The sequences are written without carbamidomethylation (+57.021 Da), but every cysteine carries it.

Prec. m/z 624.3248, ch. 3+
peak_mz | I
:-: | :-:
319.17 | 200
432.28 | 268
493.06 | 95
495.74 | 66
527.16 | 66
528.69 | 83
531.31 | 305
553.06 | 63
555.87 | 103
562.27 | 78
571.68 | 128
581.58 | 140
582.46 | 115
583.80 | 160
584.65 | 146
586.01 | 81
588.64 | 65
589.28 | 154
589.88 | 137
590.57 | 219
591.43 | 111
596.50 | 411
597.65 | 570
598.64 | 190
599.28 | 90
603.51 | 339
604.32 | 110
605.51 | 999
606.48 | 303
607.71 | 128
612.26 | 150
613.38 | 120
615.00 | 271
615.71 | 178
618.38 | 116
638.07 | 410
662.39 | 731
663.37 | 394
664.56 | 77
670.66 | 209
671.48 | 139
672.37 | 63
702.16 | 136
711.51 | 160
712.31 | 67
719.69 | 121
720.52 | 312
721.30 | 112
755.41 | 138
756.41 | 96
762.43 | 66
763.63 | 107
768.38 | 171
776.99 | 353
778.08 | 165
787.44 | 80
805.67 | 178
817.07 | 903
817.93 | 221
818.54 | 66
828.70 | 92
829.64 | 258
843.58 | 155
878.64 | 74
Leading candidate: NALFHANLDNVMVIGSR (confident, 99%)
Theoretical neutral mass: 1869.9520 Da
Error: +0.3 ppm
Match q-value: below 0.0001
Measured neutral mass: 1869.953 Da
What each peak is: 605.51 [b11++], 662.39 [y6], 596.50 [b11-H2O++], 663.37 [y6 iso1], 776.99 [b14++], 720.52 [b13++], 531.31 [y5], 432.28 [y4], 319.17 [y3], 805.67 [b15++], 768.38 [b7], 711.51 [b13-H2O++], 843.58 [y15++], 618.38 [prec-H2O+++], 555.87 [b10++], 495.74 [y9++]

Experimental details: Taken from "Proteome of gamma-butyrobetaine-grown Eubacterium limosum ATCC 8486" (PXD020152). The sample was prepared from Eubacterium limosum. Cells lysed (RIPA, urea/thiourea), TCA precipitated, reduced, alkylated, trypsin digested; online 2D LC (high-pH C18 in 8 fractions, then low-pH C18) on Orbitrap Fusion, data-dependent MS/MS. The sample: strain: ATCC 8486; genome: CP019962.1; material: cells; treatment: gamma-butyrobetaine as growth substrate; dose: 50 mM; medium: defined anaerobic low salt medium. Proteolytic enzyme: trypsin. Recorded on Orbitrap Fusion. Fragments were measured at unit resolution, so match them within 0.5 m/z.